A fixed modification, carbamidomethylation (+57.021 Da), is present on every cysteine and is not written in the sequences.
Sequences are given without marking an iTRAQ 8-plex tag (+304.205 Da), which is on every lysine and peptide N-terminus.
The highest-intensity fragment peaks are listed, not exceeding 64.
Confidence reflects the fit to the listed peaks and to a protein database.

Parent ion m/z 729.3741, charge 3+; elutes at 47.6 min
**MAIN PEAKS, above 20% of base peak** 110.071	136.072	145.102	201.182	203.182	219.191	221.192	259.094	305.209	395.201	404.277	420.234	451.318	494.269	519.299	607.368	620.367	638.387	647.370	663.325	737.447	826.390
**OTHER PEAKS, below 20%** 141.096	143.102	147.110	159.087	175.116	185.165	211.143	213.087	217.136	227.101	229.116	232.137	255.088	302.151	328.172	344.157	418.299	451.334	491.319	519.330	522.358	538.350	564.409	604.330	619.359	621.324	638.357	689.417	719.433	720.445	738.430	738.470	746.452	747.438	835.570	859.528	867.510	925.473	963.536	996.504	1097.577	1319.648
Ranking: {"DVQVLDDDDFILVGRY": "confident, 99%"}
Modifications: only the fixed ones
Molecular formula: C91[13C]7H152N23[15N]O32
Calculated monoisotopic mass: 2185.1210 Da
Intensity explained: 27%
Bonds covered: 11 of 15
Measured neutral mass: 2185.100 Da
Residues whose order the peaks leave open: G14-Y16
Ions assigned: y3+ (395.201); b1+ (420.234); a2+ (491.319); y4+ (494.269); b2+ (519.299); y5+ (607.368); a3+ (619.359); b3+ (647.370); y6+ (720.445); b4+ (746.452); b5+ (859.528); y7+ (867.510); y9+ (1097.577); b9+ (1319.648)

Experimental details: The sample analysed here came from Arachis hypogaea. Protein digestion was performed with trypsin. Instrument: TripleTOF 5600.